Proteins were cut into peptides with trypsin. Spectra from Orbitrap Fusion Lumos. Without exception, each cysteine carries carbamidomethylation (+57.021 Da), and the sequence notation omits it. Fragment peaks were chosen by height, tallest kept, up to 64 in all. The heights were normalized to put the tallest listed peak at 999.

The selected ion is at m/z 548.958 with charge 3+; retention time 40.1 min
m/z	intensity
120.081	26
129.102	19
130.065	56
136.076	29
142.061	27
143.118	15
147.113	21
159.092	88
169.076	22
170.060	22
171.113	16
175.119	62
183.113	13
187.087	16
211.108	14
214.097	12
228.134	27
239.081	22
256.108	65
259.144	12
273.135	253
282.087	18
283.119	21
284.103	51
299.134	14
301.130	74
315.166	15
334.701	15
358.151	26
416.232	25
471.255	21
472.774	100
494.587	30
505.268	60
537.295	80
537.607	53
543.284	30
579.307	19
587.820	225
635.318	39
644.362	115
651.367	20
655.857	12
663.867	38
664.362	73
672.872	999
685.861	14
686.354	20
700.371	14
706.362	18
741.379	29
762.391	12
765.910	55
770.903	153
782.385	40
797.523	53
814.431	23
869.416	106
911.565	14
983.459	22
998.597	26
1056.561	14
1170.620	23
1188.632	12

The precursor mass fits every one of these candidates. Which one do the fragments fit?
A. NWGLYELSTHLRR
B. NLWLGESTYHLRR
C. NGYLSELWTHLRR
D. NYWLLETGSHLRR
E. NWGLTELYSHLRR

E. Count the b and y ions that match: 7 for A, 3 for B, 3 for C, 3 for D and 11 for E.

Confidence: very high
Annotated peaks: y1 (175.119); y5++ (334.701); y6++ (416.232); y7++ (472.774); y8++ (537.295); y9++ (587.820); y10++ (644.362); y11++ (672.872); y12++ (765.910); b2 (301.130); b3 (358.151); y5-NH3 (651.367); y6-NH3 (814.431); y8-NH3 (1056.561); y9-NH3++ (579.307); y11-H2O++ (663.867); y11-NH3++ (664.362); b2-H2O (283.119); b2-NH3 (284.103); a2 (273.135); parent-NH3+++ (543.284); int(GL-CO) (143.118); int(GL) (171.113); imm Y (136.076); imm W (159.092)
Likely interfering peptide: LNSFESLMR, charge 2, m/z 548.78; its peaks: b2 (228.134); b3 (315.166); y5 (635.318); y6 (782.385); y7 (869.416); y8 (983.459)